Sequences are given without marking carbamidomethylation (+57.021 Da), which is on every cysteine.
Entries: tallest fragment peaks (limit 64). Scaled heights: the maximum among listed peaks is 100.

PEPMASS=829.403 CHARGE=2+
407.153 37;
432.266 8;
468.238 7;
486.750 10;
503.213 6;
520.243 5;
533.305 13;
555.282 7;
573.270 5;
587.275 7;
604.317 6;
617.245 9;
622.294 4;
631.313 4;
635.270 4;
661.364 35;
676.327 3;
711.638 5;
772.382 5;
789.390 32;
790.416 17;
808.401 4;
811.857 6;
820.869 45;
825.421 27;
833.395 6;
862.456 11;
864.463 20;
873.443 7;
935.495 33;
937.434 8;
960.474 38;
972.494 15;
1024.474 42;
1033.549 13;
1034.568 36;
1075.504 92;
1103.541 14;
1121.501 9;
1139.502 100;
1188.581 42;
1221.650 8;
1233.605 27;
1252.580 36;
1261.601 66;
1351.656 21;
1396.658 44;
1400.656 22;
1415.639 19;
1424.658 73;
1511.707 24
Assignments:
468.238,y4
555.282,y5 +S
833.395,y7 +FM
1400.656,y12
825.421,b7
972.494,b8 +F
486.750,b8^2
1103.541,b9 +M
1261.601,b11 +SA
631.313,b11^2
1424.658,b12 +Y
1511.707,b13 +S
808.401,b7-NH3
587.275,b10-NH3^2
622.294,b11-H2O^2
1233.605,a11
ID: TRPQQVDFMSAYSK - 99%
Mods: none
Monoisotopic mass: 1656.7930 Da
Explained intensity: 28%
Cleavages seen: 8 of 13
Neutral mass: 1656.791 Da
Residues the ladder does not order: T1-R2, P3-D7

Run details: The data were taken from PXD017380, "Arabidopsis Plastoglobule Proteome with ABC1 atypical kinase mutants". Species of origin: Arabidopsis thaliana. Enzymatic digestion was performed using trypsin. The instrument used was Q Exactive.